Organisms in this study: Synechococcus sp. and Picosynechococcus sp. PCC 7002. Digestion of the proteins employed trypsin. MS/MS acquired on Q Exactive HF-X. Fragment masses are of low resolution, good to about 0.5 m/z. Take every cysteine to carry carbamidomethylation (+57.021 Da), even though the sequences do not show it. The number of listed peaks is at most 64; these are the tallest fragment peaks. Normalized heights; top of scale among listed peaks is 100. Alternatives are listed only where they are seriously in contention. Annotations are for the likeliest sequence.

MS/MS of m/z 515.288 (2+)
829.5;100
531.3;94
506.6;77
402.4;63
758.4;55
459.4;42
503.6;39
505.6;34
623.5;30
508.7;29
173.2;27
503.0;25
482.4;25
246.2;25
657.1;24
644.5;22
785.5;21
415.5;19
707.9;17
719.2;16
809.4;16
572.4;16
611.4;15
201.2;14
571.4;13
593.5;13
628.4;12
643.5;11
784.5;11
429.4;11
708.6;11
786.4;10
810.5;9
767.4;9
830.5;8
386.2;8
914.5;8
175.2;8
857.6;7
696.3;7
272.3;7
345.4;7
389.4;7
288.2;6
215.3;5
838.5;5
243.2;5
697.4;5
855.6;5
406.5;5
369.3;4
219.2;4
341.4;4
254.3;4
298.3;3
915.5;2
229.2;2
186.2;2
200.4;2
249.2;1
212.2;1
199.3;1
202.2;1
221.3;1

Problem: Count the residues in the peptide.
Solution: Its length is 10 residues.

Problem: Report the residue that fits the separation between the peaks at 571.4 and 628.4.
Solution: Observed difference: 57.0. Matching residue: glycine (G). Residue mass: 57.0.

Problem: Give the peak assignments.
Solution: 175.2 [y1 +R]; 288.2 [y2 +L]; 402.4 [y3 +N]; 459.4 [y4 +G]; 572.4 [y5 +L]; 643.5 [y6 +A]; 758.4 [y7 +D]; 857.6 [y8 +V]; 429.4 [y8++]; 173.2 [b2 +AT]; 272.3 [b3 +V]; 571.4 [b6 +DAL]; 628.4 [b7 +G]; 855.6 [b9 +NL]; 254.3 [b3-H2O]; 369.3 [b4-H2O]; 838.5 [b9-NH3]; 506.6 [precursor-H2O++]

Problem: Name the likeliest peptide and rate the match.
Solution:
#1 ATVDALGNLR	0.99